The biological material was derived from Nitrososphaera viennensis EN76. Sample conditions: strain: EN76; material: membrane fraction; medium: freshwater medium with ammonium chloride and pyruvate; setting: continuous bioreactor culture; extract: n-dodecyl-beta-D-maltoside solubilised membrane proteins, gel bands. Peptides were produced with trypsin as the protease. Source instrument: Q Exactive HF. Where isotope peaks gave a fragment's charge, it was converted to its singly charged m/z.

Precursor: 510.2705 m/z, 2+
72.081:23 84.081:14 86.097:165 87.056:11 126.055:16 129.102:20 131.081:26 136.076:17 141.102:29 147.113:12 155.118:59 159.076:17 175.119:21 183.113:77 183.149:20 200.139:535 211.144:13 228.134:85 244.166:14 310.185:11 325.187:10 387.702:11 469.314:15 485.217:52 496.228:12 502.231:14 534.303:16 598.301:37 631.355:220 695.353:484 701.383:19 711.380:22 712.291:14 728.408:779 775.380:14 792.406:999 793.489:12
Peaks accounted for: 175.119 = y1, 485.217 = y3, 598.301 = y4, 695.353 = y5, 792.406 = y6, 228.134 = b2, 325.187 = b3, 534.303 = y4-CH4SO, 631.355 = y5-CH4SO, 728.408 = y6-CH4SO, 775.380 = y6-NH3, 87.056 = a1, 200.139 = a2, 183.149 = int. IP-CO, 211.144 = int. IP, 86.097 = imm. L/I, 136.076 = imm. Y
Interpretation: NIPPIYM[+15.9949]R (high)
Precursor error: -0.5 ppm; Bond coverage: 5 of 7; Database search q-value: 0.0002; Precursor neutral mass: 1018.526 Da